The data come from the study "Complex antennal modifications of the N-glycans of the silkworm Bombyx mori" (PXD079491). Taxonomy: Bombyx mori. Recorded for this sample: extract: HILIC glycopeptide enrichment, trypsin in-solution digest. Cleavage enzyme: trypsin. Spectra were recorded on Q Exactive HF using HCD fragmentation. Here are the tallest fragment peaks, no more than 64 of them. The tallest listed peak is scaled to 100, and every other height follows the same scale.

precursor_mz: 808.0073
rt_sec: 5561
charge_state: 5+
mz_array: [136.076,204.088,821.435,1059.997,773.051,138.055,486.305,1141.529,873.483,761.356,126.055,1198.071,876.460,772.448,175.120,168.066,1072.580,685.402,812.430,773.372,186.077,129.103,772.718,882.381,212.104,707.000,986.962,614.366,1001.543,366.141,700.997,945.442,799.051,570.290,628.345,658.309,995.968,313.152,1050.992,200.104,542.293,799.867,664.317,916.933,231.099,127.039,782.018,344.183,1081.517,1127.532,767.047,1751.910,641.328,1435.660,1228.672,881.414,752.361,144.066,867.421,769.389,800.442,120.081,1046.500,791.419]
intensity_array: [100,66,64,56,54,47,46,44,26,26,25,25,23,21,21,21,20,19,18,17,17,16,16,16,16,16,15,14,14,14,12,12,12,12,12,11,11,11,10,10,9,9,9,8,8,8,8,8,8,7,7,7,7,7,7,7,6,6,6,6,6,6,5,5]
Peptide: ASTPHRPVEC(+57.02)YHPTGAAGTQYIPNTTGVAQTSAQPTLR (prob. 0.90)
Modified residues: carbamidomethylation on C10 | Formula: C173H271N53O57S | Calculated monoisotopic mass: 4034.9657 Da | Error: +8.5 ppm | Intensity explained: 56% | Bond coverage: 16 of 37 | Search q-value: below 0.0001 | Protein match: Eukaryotic translation initiation factor 4 gamma 3-like (A0A8R2M965) | Taxon: Bombyx mori | Observed mass: 4035.000 Da
Labelled peaks: Y immonium (136.076) | y1 (175.120) | int(AQ) (200.104) | int(PN) (212.104) | int(PNT) (313.152) | y4 (486.305) | int(PNTTGV) (570.290) | y5 (614.366) | b19^3 (664.317) | y6 (685.402) | b20^3 (707.000) | b21^3 (761.356) | b22^3 (799.051) | y16-H2O^2 (812.430) | y16^2 (821.435) | y8 (873.483) | b16^2 (881.414) | b17^2 (916.933) | b18^2 (945.442) | b19-H2O^2 (986.962) | b19^2 (995.968) | y9 (1001.543) | b20-H2O^2 (1050.992) | b20^2 (1059.997) | y10 (1072.580) | b21^2 (1141.529) | b22^2 (1198.071) | y12 (1228.672) | b12 (1435.660)